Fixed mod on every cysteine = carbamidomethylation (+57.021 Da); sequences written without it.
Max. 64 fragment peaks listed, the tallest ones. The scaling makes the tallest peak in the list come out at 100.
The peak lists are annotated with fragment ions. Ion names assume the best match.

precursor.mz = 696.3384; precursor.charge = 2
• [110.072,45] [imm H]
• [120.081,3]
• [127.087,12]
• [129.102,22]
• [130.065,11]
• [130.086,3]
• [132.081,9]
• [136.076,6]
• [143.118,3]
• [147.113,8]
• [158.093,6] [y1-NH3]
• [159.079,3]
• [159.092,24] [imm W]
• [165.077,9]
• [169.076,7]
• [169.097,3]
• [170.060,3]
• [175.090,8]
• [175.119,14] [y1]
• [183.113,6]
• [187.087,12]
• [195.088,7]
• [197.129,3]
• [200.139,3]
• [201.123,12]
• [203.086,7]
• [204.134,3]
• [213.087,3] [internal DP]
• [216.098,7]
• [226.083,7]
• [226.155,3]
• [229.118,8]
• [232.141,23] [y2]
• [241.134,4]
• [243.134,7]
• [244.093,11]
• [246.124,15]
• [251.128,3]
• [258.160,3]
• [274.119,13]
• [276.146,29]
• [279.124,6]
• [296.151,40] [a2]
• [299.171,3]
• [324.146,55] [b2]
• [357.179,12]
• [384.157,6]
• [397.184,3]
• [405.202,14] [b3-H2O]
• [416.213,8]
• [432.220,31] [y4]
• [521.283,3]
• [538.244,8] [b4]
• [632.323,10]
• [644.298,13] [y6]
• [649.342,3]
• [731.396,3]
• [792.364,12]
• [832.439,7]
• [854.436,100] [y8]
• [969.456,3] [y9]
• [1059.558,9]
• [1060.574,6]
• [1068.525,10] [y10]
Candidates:
1. HWVDPLPDAEGR | 0.99
PTMs: none; Calculated monoisotopic mass: 1390.6630 Da; Share of listed intensity explained: 52%; Cleavages seen: 7 of 11; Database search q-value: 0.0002; From protein: ATP-dependent RNA helicase DHX8 (DHX8, Q14562); Protein positions: 508-519; Measured neutral mass: 1390.662 Da; Order taken from the database: H1-W2, P5-L6, P7-D8, A9-E10

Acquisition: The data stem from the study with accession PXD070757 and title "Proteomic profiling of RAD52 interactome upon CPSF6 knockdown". The biological source of the sample is Homo sapiens. Conditions of this sample: strain: HEK293T; material: cells; genotype: control shRNA; treatment: RAD52-FLAG bait; extract: anti-FLAG immunoprecipitation. Peptides were generated by digestion with trypsin. Spectra were recorded on Q Exactive using HCD fragmentation.